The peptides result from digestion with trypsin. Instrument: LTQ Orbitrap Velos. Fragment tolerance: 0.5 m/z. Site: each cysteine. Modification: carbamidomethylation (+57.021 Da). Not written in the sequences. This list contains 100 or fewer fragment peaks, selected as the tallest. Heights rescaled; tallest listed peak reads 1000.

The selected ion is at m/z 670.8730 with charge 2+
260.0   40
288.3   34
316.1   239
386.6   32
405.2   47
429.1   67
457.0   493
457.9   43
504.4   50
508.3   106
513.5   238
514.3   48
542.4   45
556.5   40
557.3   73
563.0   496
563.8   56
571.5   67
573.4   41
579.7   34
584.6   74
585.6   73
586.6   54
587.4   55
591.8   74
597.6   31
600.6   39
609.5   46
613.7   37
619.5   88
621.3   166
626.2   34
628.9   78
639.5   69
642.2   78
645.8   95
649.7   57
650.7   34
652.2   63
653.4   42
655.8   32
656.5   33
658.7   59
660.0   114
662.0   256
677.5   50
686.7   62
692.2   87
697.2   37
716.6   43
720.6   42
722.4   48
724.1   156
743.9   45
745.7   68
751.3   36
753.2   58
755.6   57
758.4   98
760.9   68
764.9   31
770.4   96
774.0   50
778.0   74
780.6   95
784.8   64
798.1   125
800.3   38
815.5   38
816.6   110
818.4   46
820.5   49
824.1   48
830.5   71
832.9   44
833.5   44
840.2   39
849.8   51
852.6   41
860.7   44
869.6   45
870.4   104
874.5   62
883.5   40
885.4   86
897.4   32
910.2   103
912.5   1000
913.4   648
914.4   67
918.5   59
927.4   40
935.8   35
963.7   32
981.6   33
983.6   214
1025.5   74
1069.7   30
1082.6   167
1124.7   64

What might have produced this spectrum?
TDVLPGHLGYLR
Certainty: 99%

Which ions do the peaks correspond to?
621.3 y5+ | 758.4 y6+ | 912.5 y8+ | 457.0 y8++ | 513.5 y9++ | 1124.7 y10+ | 563.0 y10++ | 316.1 b3+ | 429.1 b4+ | 833.5 b8+ | 508.3 y4+ or b5-H2O+ | 662.0 p-H2O++ | 913.4 y8+ 13C

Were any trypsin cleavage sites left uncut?
The peptide contains none.

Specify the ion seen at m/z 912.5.
Peak m/z 912.5 -> y8+: the last 8 residues (PGHLGYLR), charge 1+.